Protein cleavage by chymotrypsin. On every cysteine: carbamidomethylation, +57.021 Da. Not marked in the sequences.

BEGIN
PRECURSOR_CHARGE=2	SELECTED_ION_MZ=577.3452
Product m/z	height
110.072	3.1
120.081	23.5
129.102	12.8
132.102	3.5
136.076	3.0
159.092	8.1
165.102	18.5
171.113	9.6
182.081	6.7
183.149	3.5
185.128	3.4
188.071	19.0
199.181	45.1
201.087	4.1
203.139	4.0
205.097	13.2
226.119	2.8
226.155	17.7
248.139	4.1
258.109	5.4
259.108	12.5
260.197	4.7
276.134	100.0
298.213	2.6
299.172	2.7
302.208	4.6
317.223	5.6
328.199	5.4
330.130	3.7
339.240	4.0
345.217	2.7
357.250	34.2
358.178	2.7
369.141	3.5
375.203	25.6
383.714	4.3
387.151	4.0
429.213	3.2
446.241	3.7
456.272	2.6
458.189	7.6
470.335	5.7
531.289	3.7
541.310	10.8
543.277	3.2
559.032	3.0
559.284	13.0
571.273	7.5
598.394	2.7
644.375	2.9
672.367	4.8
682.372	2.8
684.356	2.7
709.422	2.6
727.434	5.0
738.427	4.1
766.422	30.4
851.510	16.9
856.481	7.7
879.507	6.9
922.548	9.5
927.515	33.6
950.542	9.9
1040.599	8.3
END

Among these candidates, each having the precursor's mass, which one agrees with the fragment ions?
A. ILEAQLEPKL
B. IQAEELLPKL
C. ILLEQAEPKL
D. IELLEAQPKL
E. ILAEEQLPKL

Candidate E. Matched b and y ions: 6 for A, 7 for B, 5 for C, 4 for D and 11 for E.

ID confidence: near certain
Fragment ions: {"y1": 132.10, "y2": 260.20, "y3": 357.25, "y4": 470.34, "y5": 598.39, "y6": 727.43, "y7": 856.48, "y8": 927.52, "y9": 1040.60, "b3": 298.21, "b6": 684.36, "y3-H2O": 339.24, "y6-H2O": 709.42, "a2": 199.18, "AEE internal": 330.13, "EEQ-H2O internal": 369.14, "EEQ internal": 387.15, "AEEQ internal": 458.19}